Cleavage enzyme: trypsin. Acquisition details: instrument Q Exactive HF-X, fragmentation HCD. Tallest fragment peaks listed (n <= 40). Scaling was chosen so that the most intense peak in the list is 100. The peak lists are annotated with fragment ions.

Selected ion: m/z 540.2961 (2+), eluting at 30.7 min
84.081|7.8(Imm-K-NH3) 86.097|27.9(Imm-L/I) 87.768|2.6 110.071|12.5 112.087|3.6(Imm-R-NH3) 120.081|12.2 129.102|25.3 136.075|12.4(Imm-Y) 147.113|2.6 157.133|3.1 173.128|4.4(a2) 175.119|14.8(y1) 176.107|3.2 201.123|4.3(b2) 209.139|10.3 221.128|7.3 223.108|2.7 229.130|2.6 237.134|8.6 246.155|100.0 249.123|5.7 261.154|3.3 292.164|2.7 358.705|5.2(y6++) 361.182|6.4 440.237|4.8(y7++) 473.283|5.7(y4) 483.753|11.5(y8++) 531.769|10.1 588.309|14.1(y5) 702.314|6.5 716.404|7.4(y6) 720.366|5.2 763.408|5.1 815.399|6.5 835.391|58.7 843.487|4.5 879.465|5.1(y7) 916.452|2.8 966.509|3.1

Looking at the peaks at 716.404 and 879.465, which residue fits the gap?
The observed gap, 163.061, agrees with the residue mass of tyrosine (Y), 163.063.

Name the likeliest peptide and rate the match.
ISYKDAINR
Reliability: secure, 99%
Other candidates: none close

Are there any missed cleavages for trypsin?
1 missed: after K4.

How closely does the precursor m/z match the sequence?
The mass error is +0.5 ppm, as the calculated m/z is 540.2958.

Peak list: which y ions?
y1, y4, y5, y6, y7 and y8.